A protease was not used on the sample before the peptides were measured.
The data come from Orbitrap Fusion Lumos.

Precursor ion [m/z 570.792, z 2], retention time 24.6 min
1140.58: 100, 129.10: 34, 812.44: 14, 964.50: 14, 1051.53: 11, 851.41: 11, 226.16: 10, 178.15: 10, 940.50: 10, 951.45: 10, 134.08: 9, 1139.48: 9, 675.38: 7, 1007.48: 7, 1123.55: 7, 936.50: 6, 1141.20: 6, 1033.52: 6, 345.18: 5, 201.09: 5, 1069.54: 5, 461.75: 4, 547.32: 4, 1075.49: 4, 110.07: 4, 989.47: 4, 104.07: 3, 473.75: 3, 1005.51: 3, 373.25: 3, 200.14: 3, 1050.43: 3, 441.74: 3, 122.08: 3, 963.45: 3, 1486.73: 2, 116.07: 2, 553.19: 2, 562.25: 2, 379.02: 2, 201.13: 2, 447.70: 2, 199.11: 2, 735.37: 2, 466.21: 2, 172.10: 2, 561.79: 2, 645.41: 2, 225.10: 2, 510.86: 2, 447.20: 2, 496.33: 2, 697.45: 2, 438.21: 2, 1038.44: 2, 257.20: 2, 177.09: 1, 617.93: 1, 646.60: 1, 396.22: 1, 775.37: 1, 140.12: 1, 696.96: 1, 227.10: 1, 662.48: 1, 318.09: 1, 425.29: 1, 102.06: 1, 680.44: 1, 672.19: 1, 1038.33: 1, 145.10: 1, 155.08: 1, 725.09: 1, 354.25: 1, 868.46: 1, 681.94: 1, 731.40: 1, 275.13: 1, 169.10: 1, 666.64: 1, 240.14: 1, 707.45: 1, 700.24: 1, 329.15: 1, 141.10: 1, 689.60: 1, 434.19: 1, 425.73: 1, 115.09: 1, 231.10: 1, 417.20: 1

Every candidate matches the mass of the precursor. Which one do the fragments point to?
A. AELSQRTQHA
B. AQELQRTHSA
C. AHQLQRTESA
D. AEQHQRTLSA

D, i.e. AEQHQRTLSA. Matches (b and y ions) = 4 for A, 6 for B, 4 for C and 12 for D.

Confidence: very strong, 99%
Annotated peaks: [(177.09, "y2"), (547.32, "y5"), (675.38, "y6"), (812.44, "y7"), (940.50, "y8"), (1069.54, "y9"), (201.09, "b2"), (329.15, "b3"), (466.21, "b4"), (851.41, "b7"), (964.50, "b8"), (1051.53, "b9"), (461.75, "y8-H2O^2+"), (417.20, "b7-H2O^2+"), (473.75, "b8-H2O^2+"), (1033.52, "b9-H2O"), (438.21, "a4"), (936.50, "a8"), (561.79, "p-H2O^2+"), (1140.58, "p"), (102.06, "immonium E"), (110.07, "immonium H")]